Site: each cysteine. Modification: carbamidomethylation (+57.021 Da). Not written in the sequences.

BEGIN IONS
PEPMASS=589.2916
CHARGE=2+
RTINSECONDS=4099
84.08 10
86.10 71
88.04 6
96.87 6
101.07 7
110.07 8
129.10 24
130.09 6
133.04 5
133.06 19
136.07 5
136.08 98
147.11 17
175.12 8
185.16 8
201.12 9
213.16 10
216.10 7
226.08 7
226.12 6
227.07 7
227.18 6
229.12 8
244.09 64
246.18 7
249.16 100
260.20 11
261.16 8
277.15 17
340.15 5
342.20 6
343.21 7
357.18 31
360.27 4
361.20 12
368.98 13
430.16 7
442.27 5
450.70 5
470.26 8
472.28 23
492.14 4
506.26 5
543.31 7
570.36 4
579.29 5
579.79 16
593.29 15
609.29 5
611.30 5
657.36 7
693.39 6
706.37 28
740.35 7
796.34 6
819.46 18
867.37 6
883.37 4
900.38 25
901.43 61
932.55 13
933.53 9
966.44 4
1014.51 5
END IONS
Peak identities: imm K-NH3 at 84.08, imm L/I at 86.10, imm D at 88.04, y1-H2O+ at 129.10, y1-NH3+ at 130.09, imm Y at 136.08, y1+ at 147.11, int. ID-CO at 201.12, int. ID at 229.12, a2+ at 249.16, y2+ at 260.20, b2+ at 277.15, int. DENA at 430.16, y4+ at 472.28, y5+ at 543.31, y6+ at 657.36, b8-H2O+ at 900.38, y8+ at 901.43, y9+ at 1014.51
ID: YIDENAPDLK
Confidence in the match: 99%
Modified residues: none | Formula: C52H80N12O19 | Calculated mass: 1176.5663 Da | Precursor error: +2.0 ppm | Explained intensity: 54% | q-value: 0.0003 | Source protein: Transcription factor PDR1 (PDR1, P12383) | Position in protein: 841-850
Likely interfering peptide: DQLIISSSANK, charge 2, m/z 588.32; its peaks: b2+ at 244.09, y2+ at 261.16, b3+ at 357.18, b4+ at 470.26, y5+ at 506.26, y6+ at 593.29, y7+ at 706.37, y8+ at 819.46, y9+ at 932.55

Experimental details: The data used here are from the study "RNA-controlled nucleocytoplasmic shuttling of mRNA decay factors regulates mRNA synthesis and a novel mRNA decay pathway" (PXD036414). The sample is from Saccharomyces cerevisiae. The sample: treatment: anti-FLAG pull-down (bait Xrn1-FLAG); extract: SDS-PAGE in-gel tryptic digest. Protease for the digest: trypsin. Data were collected with HCD fragmentation on Q Exactive.